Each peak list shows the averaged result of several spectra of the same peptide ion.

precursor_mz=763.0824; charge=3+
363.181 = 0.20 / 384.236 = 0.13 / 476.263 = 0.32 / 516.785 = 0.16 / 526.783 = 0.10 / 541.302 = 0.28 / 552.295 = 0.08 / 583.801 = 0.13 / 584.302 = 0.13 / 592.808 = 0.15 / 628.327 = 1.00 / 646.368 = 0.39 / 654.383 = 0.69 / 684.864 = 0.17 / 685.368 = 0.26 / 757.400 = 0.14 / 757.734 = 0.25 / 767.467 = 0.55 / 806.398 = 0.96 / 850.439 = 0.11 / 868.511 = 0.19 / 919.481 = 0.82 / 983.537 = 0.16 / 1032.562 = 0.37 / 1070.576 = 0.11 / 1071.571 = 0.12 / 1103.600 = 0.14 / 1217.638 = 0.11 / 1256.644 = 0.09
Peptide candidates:
- RVDAVLLTDSNALLC[Carbamidomethyl]GILTDK | 0.99
Formula: C98H171N27O33S
Theoretical neutral mass: 2286.2253 Da
Cleavages seen: 13 of 20
Annotation:
y3 363.181
b7++ 384.236
y4 476.263
y9++ 516.785
b10-H2O++ 526.783
b5 541.302
y10++ 552.295
b11-H2O++ 583.801
b11-NH3++ 584.302
b11++ 592.808
b12++ 628.327
y6 646.368
b6 654.383
b13++ 684.864
b13++ isotope 685.368
prec-NH3+++ 757.400
prec-NH3+++ isotope 757.734
b7 767.467
y7 806.398
b8 868.511
y8 919.481
b9 983.537
y9 1032.562
b10 1070.576
b10 isotope 1071.571
y10 1103.600
y11 1217.638

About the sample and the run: Sampled organism(s): Zea mays. Spectra were acquired by CID fragmentation.